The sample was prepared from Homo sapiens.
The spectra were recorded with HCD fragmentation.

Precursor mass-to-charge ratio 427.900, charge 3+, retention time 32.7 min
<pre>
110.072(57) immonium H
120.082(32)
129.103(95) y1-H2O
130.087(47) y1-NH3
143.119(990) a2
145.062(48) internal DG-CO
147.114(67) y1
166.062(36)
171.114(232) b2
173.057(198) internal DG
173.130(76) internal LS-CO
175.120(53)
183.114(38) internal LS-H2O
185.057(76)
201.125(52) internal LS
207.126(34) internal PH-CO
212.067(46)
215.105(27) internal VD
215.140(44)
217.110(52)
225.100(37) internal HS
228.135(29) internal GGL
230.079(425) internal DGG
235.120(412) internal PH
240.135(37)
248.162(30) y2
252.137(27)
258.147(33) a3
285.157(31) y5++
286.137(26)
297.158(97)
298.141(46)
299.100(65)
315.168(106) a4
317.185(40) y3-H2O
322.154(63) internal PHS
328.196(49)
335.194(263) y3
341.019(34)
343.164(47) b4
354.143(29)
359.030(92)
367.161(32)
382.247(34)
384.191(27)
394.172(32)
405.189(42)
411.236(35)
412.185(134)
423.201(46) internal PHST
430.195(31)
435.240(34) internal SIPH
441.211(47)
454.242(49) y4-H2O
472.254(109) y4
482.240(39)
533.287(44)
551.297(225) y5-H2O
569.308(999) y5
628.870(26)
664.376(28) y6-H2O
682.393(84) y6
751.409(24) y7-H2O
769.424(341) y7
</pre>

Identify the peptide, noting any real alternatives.
1. AVDGGLSIPHSTK [0.99]

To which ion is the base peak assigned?
The ion observed at m/z 569.308 is y5. It represents the last 5 residues (PHSTK), charge 1+.